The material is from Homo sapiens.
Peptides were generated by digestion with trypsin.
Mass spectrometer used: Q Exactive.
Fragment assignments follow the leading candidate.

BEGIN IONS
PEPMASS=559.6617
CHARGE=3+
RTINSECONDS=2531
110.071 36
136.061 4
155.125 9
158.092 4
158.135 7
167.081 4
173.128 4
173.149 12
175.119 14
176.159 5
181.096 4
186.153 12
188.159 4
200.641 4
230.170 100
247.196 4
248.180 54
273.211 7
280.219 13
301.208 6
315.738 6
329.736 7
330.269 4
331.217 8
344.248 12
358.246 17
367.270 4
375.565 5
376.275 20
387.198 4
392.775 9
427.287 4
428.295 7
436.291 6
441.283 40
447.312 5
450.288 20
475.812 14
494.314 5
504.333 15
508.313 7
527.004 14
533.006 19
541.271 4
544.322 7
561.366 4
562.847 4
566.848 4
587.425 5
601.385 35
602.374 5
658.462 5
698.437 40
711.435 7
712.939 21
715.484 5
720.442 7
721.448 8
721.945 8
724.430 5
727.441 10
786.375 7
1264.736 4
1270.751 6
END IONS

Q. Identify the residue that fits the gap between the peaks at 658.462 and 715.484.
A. Gap of 57.022 observed, consistent with residue mass 57.021 for glycine (G).

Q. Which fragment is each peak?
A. 376.275 y1 +K(+229.16) | 447.312 y2 +A | 504.333 y3 +G | 601.385 y4 +P | 698.437 y5 +P | 301.208 b1 +(+229.16)-A | 658.462 b2 +K(+229.16) | 329.736 b2++ | 715.484 b3 +G | 358.246 b3++ | 441.283 b5-H3PO4++ | 566.848 b8-H3PO4++ | 273.211 a1 | 527.004 parent-H3PO4+++ | 230.170 tag ion

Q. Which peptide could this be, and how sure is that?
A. (+229.16)-AK(+229.16)GPS(+79.97)PPGAK(+229.16)
Certainty: 99%

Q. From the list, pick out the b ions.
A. b1, b2 and b3.

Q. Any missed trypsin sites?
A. Missed after K2; count 1.